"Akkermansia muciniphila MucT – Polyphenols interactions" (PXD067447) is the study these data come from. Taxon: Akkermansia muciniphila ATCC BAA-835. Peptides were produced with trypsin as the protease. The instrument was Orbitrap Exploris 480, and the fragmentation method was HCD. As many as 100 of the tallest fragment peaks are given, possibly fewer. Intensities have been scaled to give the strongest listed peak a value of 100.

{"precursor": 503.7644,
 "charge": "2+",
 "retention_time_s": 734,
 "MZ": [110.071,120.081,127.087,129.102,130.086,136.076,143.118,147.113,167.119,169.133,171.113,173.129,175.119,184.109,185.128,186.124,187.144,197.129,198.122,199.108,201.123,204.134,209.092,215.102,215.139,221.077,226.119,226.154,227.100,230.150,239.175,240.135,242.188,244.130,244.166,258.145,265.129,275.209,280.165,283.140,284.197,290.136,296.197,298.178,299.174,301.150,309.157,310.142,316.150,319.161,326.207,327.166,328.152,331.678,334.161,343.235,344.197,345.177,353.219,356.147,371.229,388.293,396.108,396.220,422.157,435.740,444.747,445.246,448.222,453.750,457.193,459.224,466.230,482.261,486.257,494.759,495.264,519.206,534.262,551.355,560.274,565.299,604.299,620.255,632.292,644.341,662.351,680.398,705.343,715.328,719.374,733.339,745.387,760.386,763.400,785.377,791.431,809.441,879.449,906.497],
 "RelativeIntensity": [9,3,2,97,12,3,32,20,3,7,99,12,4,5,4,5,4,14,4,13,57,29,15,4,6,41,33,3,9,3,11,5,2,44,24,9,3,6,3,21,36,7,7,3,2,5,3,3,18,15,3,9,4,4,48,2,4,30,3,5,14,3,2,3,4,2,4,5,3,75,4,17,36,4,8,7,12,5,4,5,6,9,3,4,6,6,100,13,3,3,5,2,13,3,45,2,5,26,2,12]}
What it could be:
1. DKTPVFDGK | secure
Elemental formula: C45H71N11O15
Theoretical neutral mass: 1005.5131 Da
Error: +1.1 ppm
Cleavages seen: 7 of 8
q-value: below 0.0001
Source protein: Translation initiation factor IF-2 (infB, B2UQQ3)
Protein positions: 627-635
Organism: Akkermansia muciniphila
Precursor neutral mass: 1005.514 Da
Residues whose order the peaks leave open: D1-K2
Annotation: y6 at 662.351, y1-H2O at 129.102, y7 at 763.400, b2 at 244.130, y4 at 466.230, b2-H2O at 226.119, b3 at 345.177, y2 at 204.134, y1 at 147.113, int(PVFD) at 459.224, y3 at 319.161, y7-H2O at 745.387, y1-NH3 at 130.086, b3-H2O at 327.166, b2-NH3 at 227.100, y5 at 565.299, precursor-H2O^2 at 494.759, y6-H2O at 644.341, y2-H2O at 186.124, y3-H2O at 301.150, int(TPVF) at 445.246, y6^2 at 331.678, int(PVF) at 344.197, b3-NH3 at 328.152, int(TPV) at 298.178, int(TPV-H2O) at 280.165, imm. F at 120.081, y4-H2O at 448.222, b7-H2O at 785.377